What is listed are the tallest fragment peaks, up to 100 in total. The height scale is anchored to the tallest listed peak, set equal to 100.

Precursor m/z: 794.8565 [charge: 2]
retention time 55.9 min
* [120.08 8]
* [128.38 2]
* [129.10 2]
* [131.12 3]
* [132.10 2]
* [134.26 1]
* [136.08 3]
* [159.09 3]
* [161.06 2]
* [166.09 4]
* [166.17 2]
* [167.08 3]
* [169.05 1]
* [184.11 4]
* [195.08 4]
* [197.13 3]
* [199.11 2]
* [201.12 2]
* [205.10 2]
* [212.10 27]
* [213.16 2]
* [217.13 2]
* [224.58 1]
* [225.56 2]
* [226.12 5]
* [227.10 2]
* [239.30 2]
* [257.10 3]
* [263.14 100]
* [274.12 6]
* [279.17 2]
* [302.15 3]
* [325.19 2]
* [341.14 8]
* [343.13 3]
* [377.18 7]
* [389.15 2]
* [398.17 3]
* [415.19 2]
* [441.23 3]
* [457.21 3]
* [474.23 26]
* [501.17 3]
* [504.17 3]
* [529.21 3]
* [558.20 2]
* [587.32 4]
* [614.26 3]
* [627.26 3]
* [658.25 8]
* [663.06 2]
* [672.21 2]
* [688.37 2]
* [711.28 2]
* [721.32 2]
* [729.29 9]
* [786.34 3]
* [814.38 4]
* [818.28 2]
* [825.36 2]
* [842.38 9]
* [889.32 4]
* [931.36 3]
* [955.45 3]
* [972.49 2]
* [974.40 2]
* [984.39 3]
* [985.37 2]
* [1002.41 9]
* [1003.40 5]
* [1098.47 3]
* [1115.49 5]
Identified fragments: y1 +F 166.09; y2 +P 263.14; y3 +N 377.18; y4 +P 474.23; y5 +I 587.32; b2 +IC[Carbamidomethyl] 274.12; b5 +PQD 614.26; b8 +GME 931.36; b9 +A 1002.41; b10 +I 1115.49; y4-NH3 457.21; b9-H2O 984.39; b9-NH3 985.37; b10-NH3 1098.47; a9 974.40; p-NH3^2+ 786.34; internal PN-CO 184.11; internal PN 212.10; internal PQ 226.12; internal IPN 325.19; internal PQD 341.14; internal GMEA 389.15; internal PQDG 398.17; internal C[Carbamidomethyl]PQD 501.17; internal PQDGM 529.21; internal PQDGME 658.25; Imm-F 120.08
Top candidate: IC[Carbamidomethyl]PQDGMEAIPNPF
Certainty: 99%
Lower-ranked matches: nothing close
PTMs: carbamidomethylation on C2 | Formula: C69H105N17O22S2 | Share of listed intensity explained: 68% | Bond coverage: 8 of 13 | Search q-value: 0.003 | From protein: U6 snRNA-associated Sm-like protein LSm7 (LSM7, Q9UK45) | Location: 84-97 | Neutral mass: 1587.698 Da

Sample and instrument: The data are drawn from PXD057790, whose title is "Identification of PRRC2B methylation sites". Sample from Homo sapiens. Sample conditions: strain: HEK 293T; extract: chymotrypsin digest. Digestion of the proteins employed chymotrypsin. Measured on Q Exactive (HCD).